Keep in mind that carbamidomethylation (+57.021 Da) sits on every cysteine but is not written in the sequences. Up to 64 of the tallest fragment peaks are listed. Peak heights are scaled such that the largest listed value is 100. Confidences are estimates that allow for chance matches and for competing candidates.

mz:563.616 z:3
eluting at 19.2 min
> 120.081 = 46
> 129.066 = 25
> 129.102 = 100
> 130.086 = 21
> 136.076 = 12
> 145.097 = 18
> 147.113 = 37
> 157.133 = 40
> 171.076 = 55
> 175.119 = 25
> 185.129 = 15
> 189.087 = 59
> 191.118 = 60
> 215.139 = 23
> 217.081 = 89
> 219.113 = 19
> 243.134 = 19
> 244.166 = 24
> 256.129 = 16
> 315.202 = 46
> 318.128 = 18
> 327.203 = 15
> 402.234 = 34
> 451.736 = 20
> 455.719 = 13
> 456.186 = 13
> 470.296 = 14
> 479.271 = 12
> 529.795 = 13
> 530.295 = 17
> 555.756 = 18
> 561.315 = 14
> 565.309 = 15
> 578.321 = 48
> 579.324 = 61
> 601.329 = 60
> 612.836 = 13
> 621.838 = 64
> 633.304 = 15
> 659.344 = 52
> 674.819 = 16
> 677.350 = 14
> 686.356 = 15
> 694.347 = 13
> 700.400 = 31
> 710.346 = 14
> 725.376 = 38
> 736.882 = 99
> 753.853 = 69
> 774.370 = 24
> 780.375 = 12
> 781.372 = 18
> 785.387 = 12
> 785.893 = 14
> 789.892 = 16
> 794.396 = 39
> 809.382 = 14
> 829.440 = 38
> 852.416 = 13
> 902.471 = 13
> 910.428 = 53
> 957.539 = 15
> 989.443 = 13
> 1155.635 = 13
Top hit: TDTESPTKEVAQSPAK
Probability correct: 99%
Molecular formula: C70H117N19O29; Calculated monoisotopic mass: 1687.8265 Da; Intensity explained: 51%; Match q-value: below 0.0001; Organism: Nasonia vitripennis
Fragment matches:
ion	m/z
y1-H2O	129.102
y1-NH3	130.086
y1	147.113
a2	189.087
b2	217.081
internal SPA	256.129
y3	315.202
b3	318.128
internal PTK	327.203
y4	402.234
y9++	479.271
y10++	529.795
y5	530.295
y11++	578.321
y6	601.329
y12-H2O++	612.836
y12++	621.838
y13-H2O++	677.350
y13++	686.356
y7	700.400
y14++	736.882
y15-H2O++	785.387
y15-H2O++ iso1	785.893
y15++	794.396
y8	829.440
y9	957.539
b9	989.443
y11	1155.635

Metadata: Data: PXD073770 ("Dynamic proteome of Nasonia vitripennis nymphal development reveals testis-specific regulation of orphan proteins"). Sample: Nasonia vitripennis. The enzyme used for digestion was trypsin. The peptides were measured on Q Exactive HF.